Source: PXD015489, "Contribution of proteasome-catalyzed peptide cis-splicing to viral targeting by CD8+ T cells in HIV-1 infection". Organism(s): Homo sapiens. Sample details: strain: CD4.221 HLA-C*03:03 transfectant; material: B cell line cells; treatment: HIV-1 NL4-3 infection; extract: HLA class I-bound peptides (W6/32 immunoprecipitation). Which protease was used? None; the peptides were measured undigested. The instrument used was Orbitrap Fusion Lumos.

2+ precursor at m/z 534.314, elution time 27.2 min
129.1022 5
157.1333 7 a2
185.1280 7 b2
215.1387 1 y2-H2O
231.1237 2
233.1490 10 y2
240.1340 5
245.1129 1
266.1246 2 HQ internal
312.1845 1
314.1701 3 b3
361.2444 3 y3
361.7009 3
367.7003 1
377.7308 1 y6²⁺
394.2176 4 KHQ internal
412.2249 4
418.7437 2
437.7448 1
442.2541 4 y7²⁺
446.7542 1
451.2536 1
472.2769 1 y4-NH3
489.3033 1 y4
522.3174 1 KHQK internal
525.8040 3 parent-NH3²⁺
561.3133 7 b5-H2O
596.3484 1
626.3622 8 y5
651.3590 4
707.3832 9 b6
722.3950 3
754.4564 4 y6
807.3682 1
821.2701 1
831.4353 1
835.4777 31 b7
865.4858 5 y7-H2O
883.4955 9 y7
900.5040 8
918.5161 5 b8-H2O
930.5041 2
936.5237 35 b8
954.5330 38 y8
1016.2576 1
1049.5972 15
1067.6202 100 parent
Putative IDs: {"LAEKHQKTL": "99%"}
Monoisotopic mass: 1066.6135 Da
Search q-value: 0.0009
Residues the ladder does not order: none